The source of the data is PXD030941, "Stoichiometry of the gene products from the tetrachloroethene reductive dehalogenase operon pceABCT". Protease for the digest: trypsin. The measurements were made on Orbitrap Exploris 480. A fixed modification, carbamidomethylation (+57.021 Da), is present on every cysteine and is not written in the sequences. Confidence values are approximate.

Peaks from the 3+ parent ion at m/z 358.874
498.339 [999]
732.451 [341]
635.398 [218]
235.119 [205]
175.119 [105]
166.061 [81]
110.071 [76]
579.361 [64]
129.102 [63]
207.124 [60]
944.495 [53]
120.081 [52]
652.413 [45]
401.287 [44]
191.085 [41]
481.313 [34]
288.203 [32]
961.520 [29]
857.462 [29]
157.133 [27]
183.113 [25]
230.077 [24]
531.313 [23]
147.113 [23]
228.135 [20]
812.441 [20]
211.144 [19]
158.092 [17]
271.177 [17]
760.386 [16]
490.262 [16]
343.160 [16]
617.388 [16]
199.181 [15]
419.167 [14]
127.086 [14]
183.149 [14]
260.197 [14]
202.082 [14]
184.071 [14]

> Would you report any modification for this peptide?
Negative.

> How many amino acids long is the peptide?
The peptide has 9 residues.

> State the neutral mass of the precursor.
It comes to 1073.600 Da, via (m/z − 1.00728) × 3.

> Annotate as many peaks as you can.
{"imm. H": 110.071, "y1-NH3": 158.092, "y1": 175.119, "int. PL-CO": 183.149, "int. ND-CO": 202.082, "int. PH-CO": 207.124, "int. PL": 211.144, "b2": 228.135, "int. ND": 230.077, "int. PH": 235.119, "y2-NH3": 271.177, "y2": 288.203, "b3": 343.160, "y3": 401.287, "y4-NH3": 481.313, "y4": 498.339, "y5": 635.398, "y6": 732.451, "y8-NH3": 944.495, "y8": 961.520}

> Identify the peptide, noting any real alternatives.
{"LNDPHPLLR": "99%"}

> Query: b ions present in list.
b2 and b3.

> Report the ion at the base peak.
The peak at m/z 498.339 is the ion y4, which here means the last 4 residues (PLLR), charge 1+.

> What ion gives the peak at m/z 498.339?
The identity of the m/z 498.339 peak is y4: the last 4 residues (PLLR), charge 1+.

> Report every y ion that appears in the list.
y1, y2, y3, y4, y5, y6 and y8.